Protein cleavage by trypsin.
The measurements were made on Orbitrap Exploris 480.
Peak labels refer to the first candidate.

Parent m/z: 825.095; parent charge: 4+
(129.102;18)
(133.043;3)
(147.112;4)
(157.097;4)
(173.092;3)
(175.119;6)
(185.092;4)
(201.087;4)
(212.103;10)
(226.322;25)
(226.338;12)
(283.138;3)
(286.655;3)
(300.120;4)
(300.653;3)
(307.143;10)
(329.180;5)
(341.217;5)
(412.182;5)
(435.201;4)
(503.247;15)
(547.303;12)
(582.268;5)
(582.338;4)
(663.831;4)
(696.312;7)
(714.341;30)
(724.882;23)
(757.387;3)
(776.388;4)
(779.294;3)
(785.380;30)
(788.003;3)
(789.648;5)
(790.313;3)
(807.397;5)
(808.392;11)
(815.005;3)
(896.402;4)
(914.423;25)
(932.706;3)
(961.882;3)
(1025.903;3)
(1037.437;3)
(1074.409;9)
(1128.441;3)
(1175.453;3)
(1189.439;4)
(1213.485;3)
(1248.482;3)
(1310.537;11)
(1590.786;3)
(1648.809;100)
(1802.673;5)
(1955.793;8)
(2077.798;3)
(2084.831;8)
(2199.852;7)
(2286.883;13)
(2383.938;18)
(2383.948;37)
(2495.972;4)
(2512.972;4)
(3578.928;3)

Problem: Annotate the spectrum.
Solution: 147.112 [y1 +K], 307.143 [y2 +C[Carbamidomethyl]], 435.201 [y3 +Q], 582.268 [y4 +F], 696.312 [y5 +N], 1074.409 [y8 +SC[Carbamidomethyl]M], 1189.439 [y9 +D], 1955.793 [y17], 2084.831 [y18 +E], 2199.852 [y19 +D], 2286.883 [y20 +S], 2383.948 [y21 +P], 2512.972 [y22 +E], 329.180 [b3 +KAE], 503.247 [b5 +SS], 300.653 [b6 2+ +P], 714.341 [b7 +N], 785.380 [b8 +A], 914.423 [b9 +E], 129.102 [y1-H2O], 2495.972 [y22-NH3], 1248.482 [y22-NH3 2+], 896.402 [b9-H2O], 757.387 [a8], 157.097 [SP-CO internal], 173.092 [AE-CO internal], 185.092 [SP internal], 201.087 [AE internal], 212.103 [PN internal], 283.138 [PNA internal], 300.120 [PSD internal], 412.182 [PNAE internal], 133.043 [imm. C(cam)]

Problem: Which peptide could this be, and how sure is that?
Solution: KAESSPNAEPSDEGNSRGHSADSC[Carbamidomethyl]MNFQC[Carbamidomethyl]K (confident, 99%)

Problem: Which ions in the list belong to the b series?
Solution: b3, b5, b6, b7, b8 and b9.

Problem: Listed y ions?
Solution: y1, y2, y3, y4, y5, y8, y9, y17, y18, y19, y20, y21 and y22.